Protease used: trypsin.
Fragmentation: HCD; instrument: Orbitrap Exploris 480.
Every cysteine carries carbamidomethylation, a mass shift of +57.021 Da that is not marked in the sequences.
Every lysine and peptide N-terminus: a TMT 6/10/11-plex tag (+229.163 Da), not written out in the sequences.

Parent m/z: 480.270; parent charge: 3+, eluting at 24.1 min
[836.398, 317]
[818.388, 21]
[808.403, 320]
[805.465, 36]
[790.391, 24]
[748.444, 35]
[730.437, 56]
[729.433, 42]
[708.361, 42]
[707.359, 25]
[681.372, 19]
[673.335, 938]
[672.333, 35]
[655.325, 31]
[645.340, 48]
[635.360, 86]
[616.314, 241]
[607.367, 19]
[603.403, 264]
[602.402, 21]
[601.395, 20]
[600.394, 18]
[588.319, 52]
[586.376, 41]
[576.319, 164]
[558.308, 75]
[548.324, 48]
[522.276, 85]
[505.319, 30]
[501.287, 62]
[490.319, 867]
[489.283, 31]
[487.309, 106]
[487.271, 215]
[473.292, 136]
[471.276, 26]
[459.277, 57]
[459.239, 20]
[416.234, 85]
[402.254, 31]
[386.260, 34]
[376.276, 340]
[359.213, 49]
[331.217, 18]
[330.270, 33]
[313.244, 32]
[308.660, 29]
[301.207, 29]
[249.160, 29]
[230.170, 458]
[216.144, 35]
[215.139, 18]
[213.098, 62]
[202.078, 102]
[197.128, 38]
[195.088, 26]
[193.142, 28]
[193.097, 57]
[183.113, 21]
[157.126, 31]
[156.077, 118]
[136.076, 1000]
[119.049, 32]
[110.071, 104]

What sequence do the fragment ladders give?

The precursor at m/z 480.270, charge 3+, has a neutral mass of 1437.788 Da.

y ladder as read from the C-terminus, with water plus a proton (19.018) as the base:
y1 376.276: +357.258 = K(+229.16)
y2 490.319: +114.043 = N
y3 603.403: +113.084 = L/I
Mass difference, last y ion to MH+: 835.39 = a gap, left open

Beginning at a proton (1.007), read the b ions from the N-terminus:
b1 359.213: +358.206 = E with the terminal +229.16
b2 416.234: +57.021 = G
b3 487.271: +71.037 = A
b4 616.314: +129.043 = E
b5 673.335: +57.021 = G
b6 836.398: +163.063 = Y
Taking water and the last b ion from MH+ leaves 584.39 = a gap, left open

The spectrum is assigned to EGAEGYLNK, calculated mass 1437.787 Da. Telling L from I takes more than these masses.

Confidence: confident
Ion assignments: 136.076 is Imm-Y, 230.170 is whole tag, 331.217 is a1, 359.213 is b1, 376.276 is y1, 416.234 is b2, 459.277 is a3, 473.292 is y2-NH3, 487.271 is b3, 490.319 is y2, 586.376 is y3-NH3, 588.319 is a4, 603.403 is y3, 616.314 is b4, 645.340 is a5, 655.325 is b5-H2O, 673.335 is b5, 808.403 is a6, 818.388 is b6-H2O, 836.398 is b6